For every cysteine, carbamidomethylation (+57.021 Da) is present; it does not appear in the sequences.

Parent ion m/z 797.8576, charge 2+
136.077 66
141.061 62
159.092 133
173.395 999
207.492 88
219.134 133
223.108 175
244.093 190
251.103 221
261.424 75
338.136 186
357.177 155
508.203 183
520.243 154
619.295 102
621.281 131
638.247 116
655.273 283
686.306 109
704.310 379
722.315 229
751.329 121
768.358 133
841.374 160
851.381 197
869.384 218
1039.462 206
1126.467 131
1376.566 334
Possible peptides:
1. SYSPTWFTYNELS - high, 90%
Modifications: none
Molecular formula: C75H99N15O24
Theoretical neutral mass: 1593.6987 Da
Precursor error: +1.2 ppm
Share of listed intensity explained: 46%
Bonds covered: 5 of 12
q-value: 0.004
Precursor neutral mass: 1593.701 Da
Termini: one end was not made by the enzyme
Order taken from the database: S1-Y2, P4-W6, T8-E11, L12-S13
Peak identities:
136.077 66 immonium Y
141.061 62 n/a
159.092 133 immonium W
173.395 999 n/a
207.492 88 n/a
219.134 133 y_2
223.108 175 a_2
244.093 190 internal-NE
251.103 221 b_2
261.424 75 n/a
338.136 186 b_3
357.177 155 internal-NEL
508.203 183 internal-TYNE
520.243 154 internal-YNEL
619.295 102 n/a
621.281 131 n/a
638.247 116 n/a
655.273 283 n/a
686.306 109 n/a
704.310 379 b_6-H2O
722.315 229 b_6
751.329 121 n/a
768.358 133 n/a
841.374 160 n/a
851.381 197 b_7-H2O
869.384 218 b_7
1039.462 206 n/a
1126.467 131 n/a
1376.566 334 n/a

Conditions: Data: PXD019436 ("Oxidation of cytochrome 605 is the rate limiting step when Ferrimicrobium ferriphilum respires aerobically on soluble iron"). Sampled organism(s): Ferrimicrobium acidiphilum DSM 19497. Experimental condition: run type: fraction series; strain: DSM 19497; material: cells; fraction: basic reverse phase fraction 11. Digestion enzyme: trypsin. The instrument was Orbitrap Fusion, and the fragmentation method was HCD.